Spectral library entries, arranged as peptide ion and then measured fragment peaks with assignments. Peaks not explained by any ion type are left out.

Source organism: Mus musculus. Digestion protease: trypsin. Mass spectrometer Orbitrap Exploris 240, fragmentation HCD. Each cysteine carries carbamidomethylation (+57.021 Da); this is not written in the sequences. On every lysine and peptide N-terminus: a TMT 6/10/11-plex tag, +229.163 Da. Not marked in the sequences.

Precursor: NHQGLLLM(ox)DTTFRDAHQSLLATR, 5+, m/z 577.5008
[
* 110.070 <999> Imm-H
* 120.079 <177> Imm-F
* 175.116 <187> y1
* 230.167 <285> tag ion
* 305.163 <185> b3²⁺
* 333.675 <313> b4²⁺
* 344.208 <215> b1
* 347.197 <120> y3
* 390.215 <190> b5²⁺
* 453.268 <132> a2
* 460.280 <265> y4
* 481.264 <293> b2
* 573.362 <126> y5
* 660.394 <258> y6
* 788.442 <110> y7
* 866.426 <111> y15²⁺
]
Chance of being right: 99%

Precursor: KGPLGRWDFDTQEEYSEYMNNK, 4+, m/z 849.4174
[
* 136.074 <999> Imm-Y
* 230.166 <503> tag ion
* 376.270 <407> y1
* 456.937 <169> b8³⁺
* 490.311 <395> y2
* 544.299 <360> b10³⁺
* 587.326 <186> y3-NH3
* 587.418 <145> b1
* 604.353 <734> y3
* 620.667 <372> b12³⁺
* 663.680 <886> b13³⁺
* 684.900 <325> b8²⁺
* 706.692 <784> b14³⁺
* 718.368 <238> y4-NH3
* 735.389 <609> y4
* 815.945 <622> b10²⁺
* 866.470 <251> b11²⁺
* 898.452 <282> y5
* 930.500 <165> b12²⁺
* 986.498 <136> b13-NH3²⁺
* 995.019 <636> b13²⁺
* 1059.536 <587> b14²⁺
* 1114.526 <257> y7
* 1175.582 <184> b16-H2O²⁺
* 1184.585 <146> b16²⁺
]
Chance of being right: 99%